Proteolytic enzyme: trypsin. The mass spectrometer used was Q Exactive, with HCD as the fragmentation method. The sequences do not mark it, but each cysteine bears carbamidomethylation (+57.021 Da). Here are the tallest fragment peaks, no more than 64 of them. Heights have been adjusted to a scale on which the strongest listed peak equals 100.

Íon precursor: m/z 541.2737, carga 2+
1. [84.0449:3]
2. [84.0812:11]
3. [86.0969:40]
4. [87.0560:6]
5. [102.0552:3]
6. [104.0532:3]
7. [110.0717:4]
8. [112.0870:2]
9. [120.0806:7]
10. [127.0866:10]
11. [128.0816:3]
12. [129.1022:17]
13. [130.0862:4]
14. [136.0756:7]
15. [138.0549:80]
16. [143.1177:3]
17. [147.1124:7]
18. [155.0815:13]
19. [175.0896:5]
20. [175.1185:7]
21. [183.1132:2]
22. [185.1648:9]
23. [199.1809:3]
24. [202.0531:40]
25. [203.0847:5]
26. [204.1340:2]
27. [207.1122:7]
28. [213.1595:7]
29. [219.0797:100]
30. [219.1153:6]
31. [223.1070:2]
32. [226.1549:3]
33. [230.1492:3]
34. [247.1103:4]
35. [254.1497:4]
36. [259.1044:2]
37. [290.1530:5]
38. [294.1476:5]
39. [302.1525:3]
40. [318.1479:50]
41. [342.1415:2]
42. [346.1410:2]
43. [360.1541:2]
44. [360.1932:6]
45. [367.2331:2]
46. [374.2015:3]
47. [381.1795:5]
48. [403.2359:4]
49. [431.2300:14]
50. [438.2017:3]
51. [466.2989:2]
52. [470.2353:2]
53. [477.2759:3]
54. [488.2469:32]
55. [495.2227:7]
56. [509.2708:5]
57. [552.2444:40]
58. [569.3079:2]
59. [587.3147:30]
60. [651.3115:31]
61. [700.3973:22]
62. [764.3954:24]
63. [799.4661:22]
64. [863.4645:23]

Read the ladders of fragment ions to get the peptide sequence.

With a charge of 2+, the precursor at m/z 541.2737 amounts to 1080.533 Da as a neutral molecule.

Take water plus a proton (19.018) as the start and read the y series from the C-terminus:
y1 147.1124: +128.0946 = K
y2 294.1476: +147.0352 = M(+15.99)
y3 381.1795: +87.0319 = S
y4 438.2017: +57.0222 = G
y5 495.2227: +57.0210 = G
y6 552.2444: +57.0217 = G
y7 651.3115: +99.0671 = V
y8 764.3954: +113.0839 = L/I
y9 863.4645: +99.0691 = V
Spacing between the final y ion and MH+: 218.08 = possibly A + M(+15.99), or M + S

b series, read from the N-terminus, starting from a proton (1.007):
b2 219.0797: +218.0724 = possibly A + M(+15.99), or M + S
b3 318.1479: +99.0682 = V
b4 431.2300: +113.0821 = L/I

What the steps support is <gap 218.0724>VLVGGGSM[Oxidation]K; they leave the rest open. Any L could be I.

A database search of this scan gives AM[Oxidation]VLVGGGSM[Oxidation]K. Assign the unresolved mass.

AM[Oxidation] weighs 218.073, for the gap of 218.0724.
Total: 1080.531 Da calculated, 1080.533 Da from the precursor.

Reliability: almost certain
Matched peaks:
84.08 K-17 immonium
86.10 L/I immonium
104.05 M immonium
129.10 y1-18
130.09 y1-17
147.11 y1
155.08 b2-64
185.16 internal-VL-28
213.16 internal-VL
219.08 b2
219.12 internal-M[Oxidation]V-28
230.15 y2-64
247.11 internal-M[Oxidation]V
254.15 b3-64
259.10 internal-GGGS
290.15 a3
294.15 y2
318.15 b3
360.19 internal-M[Oxidation]VL
367.23 b4-64
374.20 y4-64
381.18 y3
403.24 a4
431.23 b4
438.20 y4
466.30 b5-64
488.25 y6-64
495.22 y5
509.27 prec-64^2
552.24 y6
569.31 b6-18
587.31 y7-64
651.31 y7
700.40 y8-64
764.40 y8
799.47 y9-64
863.46 y9